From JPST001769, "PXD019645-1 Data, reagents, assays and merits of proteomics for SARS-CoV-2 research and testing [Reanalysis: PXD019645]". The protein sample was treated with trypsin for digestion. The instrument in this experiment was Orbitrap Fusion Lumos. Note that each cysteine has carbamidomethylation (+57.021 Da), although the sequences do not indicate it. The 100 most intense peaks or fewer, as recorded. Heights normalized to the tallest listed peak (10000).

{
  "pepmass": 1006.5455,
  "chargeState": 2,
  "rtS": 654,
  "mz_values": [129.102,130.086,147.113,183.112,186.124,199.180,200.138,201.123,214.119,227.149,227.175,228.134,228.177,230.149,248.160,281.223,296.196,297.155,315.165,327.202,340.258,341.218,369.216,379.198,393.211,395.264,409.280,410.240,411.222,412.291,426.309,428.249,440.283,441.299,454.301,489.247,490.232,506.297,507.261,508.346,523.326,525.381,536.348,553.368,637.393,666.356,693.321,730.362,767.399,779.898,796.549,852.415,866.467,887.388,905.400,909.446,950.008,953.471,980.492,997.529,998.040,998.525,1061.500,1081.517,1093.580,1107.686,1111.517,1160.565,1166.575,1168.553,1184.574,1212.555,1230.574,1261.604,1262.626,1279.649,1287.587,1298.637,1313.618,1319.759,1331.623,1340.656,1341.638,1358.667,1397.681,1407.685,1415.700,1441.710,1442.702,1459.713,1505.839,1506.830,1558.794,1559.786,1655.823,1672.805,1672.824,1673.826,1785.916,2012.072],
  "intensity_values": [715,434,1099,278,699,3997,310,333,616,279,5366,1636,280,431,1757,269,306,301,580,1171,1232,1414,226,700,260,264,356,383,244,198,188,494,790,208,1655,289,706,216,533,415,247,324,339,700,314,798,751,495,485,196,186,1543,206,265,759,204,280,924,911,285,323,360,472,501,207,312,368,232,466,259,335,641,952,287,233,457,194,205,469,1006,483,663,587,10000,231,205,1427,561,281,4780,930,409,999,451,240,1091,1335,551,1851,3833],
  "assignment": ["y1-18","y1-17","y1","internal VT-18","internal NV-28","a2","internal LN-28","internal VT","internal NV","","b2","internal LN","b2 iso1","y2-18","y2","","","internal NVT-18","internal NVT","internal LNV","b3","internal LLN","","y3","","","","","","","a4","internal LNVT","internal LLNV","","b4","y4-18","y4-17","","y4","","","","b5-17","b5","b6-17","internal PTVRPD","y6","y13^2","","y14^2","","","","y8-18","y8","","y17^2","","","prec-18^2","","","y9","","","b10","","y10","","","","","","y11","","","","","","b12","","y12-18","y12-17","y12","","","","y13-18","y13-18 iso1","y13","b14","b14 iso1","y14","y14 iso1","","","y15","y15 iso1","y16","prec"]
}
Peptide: LLLNVTPTVRPDADQMTK (99%)
Modified residues: none | Precursor mass error: -0.4 ppm | Bond coverage: 15 of 17 | Precursor neutral mass: 2011.076 Da | Order taken from the database: P11-D12, A13-D14